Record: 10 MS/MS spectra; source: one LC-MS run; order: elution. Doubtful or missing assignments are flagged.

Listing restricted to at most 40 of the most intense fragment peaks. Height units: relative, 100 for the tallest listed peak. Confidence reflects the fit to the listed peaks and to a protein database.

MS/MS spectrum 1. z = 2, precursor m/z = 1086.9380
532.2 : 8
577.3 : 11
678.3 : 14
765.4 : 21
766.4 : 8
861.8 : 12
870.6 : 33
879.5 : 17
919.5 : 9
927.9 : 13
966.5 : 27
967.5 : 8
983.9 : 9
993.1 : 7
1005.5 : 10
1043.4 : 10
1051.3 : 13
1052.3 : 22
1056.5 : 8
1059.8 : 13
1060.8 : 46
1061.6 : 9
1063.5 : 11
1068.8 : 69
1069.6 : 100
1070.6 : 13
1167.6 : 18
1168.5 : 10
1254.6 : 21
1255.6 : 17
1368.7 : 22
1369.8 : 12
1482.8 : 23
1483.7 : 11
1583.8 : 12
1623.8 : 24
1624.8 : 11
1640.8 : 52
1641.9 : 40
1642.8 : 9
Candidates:
1) TSEDVGTNN[Deamidated]SSNSNSTNNSDK (confidence 25%)
2) TSEDVGTN[Deamidated]NSSNSNSTNNSDK (confidence 25%)
3) TSEDVGTNNSSN[Deamidated]SNSTNNSDK (confidence 20%)
4) TSEDVGTNNSSNSNSTNNSDK via the M+1 peak (confidence 10%)
Fragment assignments, taking the likeliest candidate:
966.5,y_9
1623.8,y_16-18
1254.6,y_12
765.4,y_7
1167.6,y_11
879.5,y_8
1255.6,y_12 isotope
678.3,y_6
1063.5,y_10-17
577.3,y_5
1624.8,y_16-18 isotope
1168.5,y_11 isotope
919.5,b_9 or y_18-18^2
532.2,b_5
766.4,y_7 isotope
967.5,y_9 isotope
993.1,y_19^2

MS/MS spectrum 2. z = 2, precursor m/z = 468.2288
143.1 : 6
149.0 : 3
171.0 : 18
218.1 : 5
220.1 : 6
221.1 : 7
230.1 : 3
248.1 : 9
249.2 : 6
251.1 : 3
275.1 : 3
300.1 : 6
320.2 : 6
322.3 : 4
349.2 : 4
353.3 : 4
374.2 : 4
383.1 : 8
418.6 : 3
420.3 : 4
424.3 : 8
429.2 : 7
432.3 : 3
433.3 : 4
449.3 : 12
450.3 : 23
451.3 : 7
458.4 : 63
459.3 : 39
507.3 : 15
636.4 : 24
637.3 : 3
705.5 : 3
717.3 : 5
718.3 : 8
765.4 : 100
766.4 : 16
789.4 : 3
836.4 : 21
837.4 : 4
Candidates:
1) VAQ[Deamidated]ESAMAK (confidence 99%)
Precursor mass error: +0.1 ppm
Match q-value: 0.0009
Fragment assignments:
765.4,y_7
636.4,y_6
836.4,y_8
171.0,b_2
766.4,y_7 isotope
507.3,y_5
718.3,b_7
429.2,b_4
300.1,b_3
143.1,a_2
218.1,y_2
420.3,y_4
349.2,y_3
837.4,y_8 isotope
637.3,y_6 isotope
789.4,b_8

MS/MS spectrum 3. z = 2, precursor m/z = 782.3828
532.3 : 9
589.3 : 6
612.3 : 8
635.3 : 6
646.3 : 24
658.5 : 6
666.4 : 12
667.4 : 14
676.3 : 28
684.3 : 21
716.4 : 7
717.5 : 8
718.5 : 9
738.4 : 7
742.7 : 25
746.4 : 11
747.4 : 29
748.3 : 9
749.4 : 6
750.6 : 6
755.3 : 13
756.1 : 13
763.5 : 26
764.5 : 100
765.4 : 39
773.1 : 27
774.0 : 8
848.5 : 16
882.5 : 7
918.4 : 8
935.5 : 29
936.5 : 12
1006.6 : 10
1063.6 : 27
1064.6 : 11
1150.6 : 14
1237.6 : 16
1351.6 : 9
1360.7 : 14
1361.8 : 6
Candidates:
1) VINSSGASTTGGNN[Deamidated]VGK (confidence 50%)
2) VINSSGASTTGGN[Deamidated]NVGK (confidence 45%)
Same sequence; the site is what is uncertain.
Fragment assignments, taking the likeliest candidate:
935.5,y_10
747.4,y_8
676.3,y_15^2
1063.6,y_12
646.3,y_7
1237.6,y_14
848.5,y_9
667.4,y_15-18^2
1360.7,b_15
1150.6,y_13
936.5,y_10 isotope
1064.6,y_12 isotope
1006.6,y_11
1351.6,y_15
748.3,y_8 isotope
532.3,y_5
612.3,b_7-17
716.4,b_8
1361.8,b_15 isotope
589.3,y_6

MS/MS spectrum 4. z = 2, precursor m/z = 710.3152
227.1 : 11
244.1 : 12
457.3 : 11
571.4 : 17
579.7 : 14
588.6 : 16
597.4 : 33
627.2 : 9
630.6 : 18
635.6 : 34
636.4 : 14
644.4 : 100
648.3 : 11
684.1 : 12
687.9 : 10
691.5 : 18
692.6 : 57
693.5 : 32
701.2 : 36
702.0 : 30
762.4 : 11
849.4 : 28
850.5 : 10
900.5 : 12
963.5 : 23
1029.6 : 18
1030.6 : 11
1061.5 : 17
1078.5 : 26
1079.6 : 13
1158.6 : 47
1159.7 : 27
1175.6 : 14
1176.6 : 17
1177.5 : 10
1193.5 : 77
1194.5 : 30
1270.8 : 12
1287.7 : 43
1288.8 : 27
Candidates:
1) LIDN[Deamidated]NSNKEEEN (confidence 95%)
Precursor mass error: -0.2 ppm
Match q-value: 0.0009
Fragment assignments:
644.4,b_11^2
1193.5,y_10
1158.6,b_10
1287.7,b_11
701.2,p-18^2
597.4,y_10^2
1194.5,y_10 isotope
849.4,y_7
1159.7,b_10 isotope
1288.8,b_11 isotope
1078.5,y_9
963.5,y_8
1029.6,b_9
571.4,b_5
1061.5,y_9-17
1176.6,y_10-17
588.6,y_10-18^2
1175.6,y_10-18
1079.6,y_9 isotope
900.5,b_8
244.1,y_2-18
648.3,y_5
457.3,b_4
1030.6,b_9 isotope
762.4,y_6
1177.5,y_10-17 isotope
850.5,y_7 isotope

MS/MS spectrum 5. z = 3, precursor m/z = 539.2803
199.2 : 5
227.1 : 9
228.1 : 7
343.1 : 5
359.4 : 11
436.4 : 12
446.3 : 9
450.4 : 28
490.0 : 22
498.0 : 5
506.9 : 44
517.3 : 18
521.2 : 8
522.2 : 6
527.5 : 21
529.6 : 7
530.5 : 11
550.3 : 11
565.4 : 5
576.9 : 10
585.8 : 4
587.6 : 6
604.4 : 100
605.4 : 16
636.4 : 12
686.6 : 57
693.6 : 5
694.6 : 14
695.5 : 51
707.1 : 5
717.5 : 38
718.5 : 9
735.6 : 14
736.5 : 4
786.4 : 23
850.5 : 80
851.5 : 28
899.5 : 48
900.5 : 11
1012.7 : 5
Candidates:
1) IISEN[Deamidated]GGNILSANQGK (confidence 85%)
2) IISENGGN[Deamidated]ILSANQGK (confidence 15%)
Same sequence; the site is what is uncertain.
Precursor mass error: -1.4 ppm
Fragment assignments, taking the likeliest candidate:
604.4,y_6
686.6,y_14-18^2
695.5,y_14^2
899.5,b_9
506.9,b_10^2
717.5,y_7
450.4,b_9^2
786.4,b_8
517.3,y_5
605.4,y_6 isotope
735.6,b_15^2
359.4,y_7^2
900.5,b_9 isotope
550.3,b_11^2
576.9,b_12-18^2
446.3,y_4
718.5,y_7 isotope
227.1,b_2
587.6,y_12^2
498.0,b_10-18^2
707.1,b_14^2
199.2,a_2
1012.7,b_10
585.8,b_12^2

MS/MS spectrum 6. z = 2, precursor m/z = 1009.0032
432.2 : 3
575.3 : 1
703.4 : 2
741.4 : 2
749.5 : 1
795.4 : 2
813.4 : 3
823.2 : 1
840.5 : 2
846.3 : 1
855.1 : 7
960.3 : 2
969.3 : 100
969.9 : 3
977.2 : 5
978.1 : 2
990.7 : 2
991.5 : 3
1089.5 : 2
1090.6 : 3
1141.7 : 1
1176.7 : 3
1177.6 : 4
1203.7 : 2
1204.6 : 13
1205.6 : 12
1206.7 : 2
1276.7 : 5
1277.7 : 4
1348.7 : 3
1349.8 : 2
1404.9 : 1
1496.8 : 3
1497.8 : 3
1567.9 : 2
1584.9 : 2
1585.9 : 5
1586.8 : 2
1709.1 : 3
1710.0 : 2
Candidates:
1) AVVDVEN[Deamidated]LSSPSDGTLPTSK (confidence 25%)
Fragment assignments:
1585.9,b_16
813.4,a_8
1176.7,y_12
432.2,y_4
1567.9,b_16-18
1586.8,b_16 isotope
703.4,y_7

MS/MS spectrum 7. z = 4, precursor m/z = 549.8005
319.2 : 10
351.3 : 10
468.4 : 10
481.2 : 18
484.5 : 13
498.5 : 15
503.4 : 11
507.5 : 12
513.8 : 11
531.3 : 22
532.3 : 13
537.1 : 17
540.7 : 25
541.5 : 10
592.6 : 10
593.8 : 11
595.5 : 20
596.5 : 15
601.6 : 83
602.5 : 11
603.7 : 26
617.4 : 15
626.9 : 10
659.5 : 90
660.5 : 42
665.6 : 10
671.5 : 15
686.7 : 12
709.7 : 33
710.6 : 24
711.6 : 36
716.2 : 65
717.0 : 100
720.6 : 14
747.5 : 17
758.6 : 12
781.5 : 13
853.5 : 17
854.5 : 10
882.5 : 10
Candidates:
1) AIVALQNDGIESNLVQLVN[Deamidated]GK (confidence 95%)
Precursor mass error: -3.1 ppm
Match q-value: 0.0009
Fragment assignments:
659.5,y_6
601.6,y_11^2
660.5,y_6 isotope
531.3,y_5
853.5,y_8-18
537.1,y_10^2
498.5,b_10^2
686.7,y_13^2
758.6,y_7
468.4,b_5
319.2,y_3
882.5,b_9
854.5,y_8-18 isotope

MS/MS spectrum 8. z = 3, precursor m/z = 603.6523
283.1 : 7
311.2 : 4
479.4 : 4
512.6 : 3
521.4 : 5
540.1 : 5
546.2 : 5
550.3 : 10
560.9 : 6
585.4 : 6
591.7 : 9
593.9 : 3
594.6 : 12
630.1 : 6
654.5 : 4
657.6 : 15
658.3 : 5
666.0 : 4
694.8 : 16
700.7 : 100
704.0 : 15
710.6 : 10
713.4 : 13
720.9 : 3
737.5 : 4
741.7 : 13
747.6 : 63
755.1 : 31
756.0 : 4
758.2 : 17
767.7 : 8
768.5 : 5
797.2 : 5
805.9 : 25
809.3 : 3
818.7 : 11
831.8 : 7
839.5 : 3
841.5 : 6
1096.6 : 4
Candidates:
1) VVIN[Deamidated]DLLAEQYANAFK (confidence 70%)
Fragment assignments:
805.9,y_14^2
758.2,b_14^2
713.4,y_6
550.3,y_5
841.5,y_7
521.4,y_9^2
479.4,y_4
666.0,b_12^2
1096.6,b_10
839.5,b_8

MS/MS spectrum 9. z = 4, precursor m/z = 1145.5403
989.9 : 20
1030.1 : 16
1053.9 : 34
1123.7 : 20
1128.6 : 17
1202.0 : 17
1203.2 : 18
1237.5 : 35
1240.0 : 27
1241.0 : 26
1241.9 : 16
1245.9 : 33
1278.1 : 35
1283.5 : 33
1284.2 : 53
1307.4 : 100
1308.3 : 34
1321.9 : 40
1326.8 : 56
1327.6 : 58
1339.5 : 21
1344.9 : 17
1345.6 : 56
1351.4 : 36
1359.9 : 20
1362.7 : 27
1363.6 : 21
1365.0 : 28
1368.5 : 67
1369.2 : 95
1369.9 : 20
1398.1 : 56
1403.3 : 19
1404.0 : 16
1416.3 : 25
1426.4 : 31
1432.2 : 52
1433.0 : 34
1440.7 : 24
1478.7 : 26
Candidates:
1) DGLSDIFNNYHMGITAENIAEQWNITREEQDELALASQN[Deamidated]K (confidence 15%)
2) DGLSDIFNNYHMGITAENIAEQWN[Deamidated]ITREEQDELALASQNK (confidence 15%)
3) DGLSDIFNNYHMGITAENIAEQWNITREEQDELALASQNK via the M+1 peak (confidence 10%)
4) DGLSDIFNNYHMGITAEN[Deamidated]IAEQWNITREEQDELALASQNK (confidence 10%)
Fragment assignments, taking the likeliest candidate:
1368.5,b_36^3
1432.2,y_37^3
1351.4,y_23^2
1237.5,y_21^2
1278.1,y_33^3
1283.5,b_33^3
1365.0,y_35^3
1403.3,y_36^3
1344.9,b_35^3
1202.0,y_20^2 or y_31^3

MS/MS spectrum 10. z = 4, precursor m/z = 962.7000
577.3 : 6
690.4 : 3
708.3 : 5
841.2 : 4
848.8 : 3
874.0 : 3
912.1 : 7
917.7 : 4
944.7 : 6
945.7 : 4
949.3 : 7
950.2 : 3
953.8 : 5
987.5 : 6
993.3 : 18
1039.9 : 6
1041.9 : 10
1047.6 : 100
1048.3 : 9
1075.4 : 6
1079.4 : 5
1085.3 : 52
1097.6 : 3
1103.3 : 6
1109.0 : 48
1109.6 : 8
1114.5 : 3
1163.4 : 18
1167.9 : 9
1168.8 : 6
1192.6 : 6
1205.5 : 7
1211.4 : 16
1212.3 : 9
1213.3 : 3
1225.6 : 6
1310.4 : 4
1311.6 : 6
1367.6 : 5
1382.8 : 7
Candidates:
1) SEGSYAIYNENGLDGQAMLDYMKEHGNLLN[Deamidated]FPGAK (confidence 30%)
2) SEGSYAIYNENGLDGQAMLDYMKEHGN[Deamidated]LLNFPGAK (confidence 30%)
3) SEGSYAIYNENGLDGQAMLDYMKEHGNLLNFPGAK via the M+1 peak (confidence 20%)
4) SEGSYAIYNEN[Deamidated]GLDGQAMLDYMKEHGNLLNFPGAK (confidence 5%)
The 1 Da shift has two readings: isotope or deamidation.
Fragment assignments, taking the likeliest candidate:
1047.6,y_28^3
1085.3,y_29^3
1109.0,y_30^3
993.3,y_27^3
1163.4,y_31^3
1041.9,y_28-18^3 or y_28-17^3
1167.9,y_21^2
1225.6,y_22^2
577.3,b_6-18
708.3,b_7
1367.6,y_25^2
1114.5,b_10

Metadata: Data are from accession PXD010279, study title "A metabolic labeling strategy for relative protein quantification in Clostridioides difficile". Biological source: Clostridioides difficile 630. Cytosolic protein from sonicated cells, 14N sample mixed 1:1 with 15N heavy standard, SDS-PAGE with 10 gel slices, in-gel trypsin digestion, iRT peptides; nanoLC C18 80 min gradient, LTQ Orbitrap Velos Pro, top-20 DDA. Conditions of this sample: strain: 630Δerm; material: cells; extract: cytosolic protein fraction; medium: brain heart infusion (BHI) complex medium; time: late exponential phase; internal standard: 15N-labelled cells grown on 15N-CDCM. Proteolysis was carried out with trypsin. These are CID spectra acquired on LTQ Orbitrap Velos. Fragment m/z values are accurate only to about 0.5.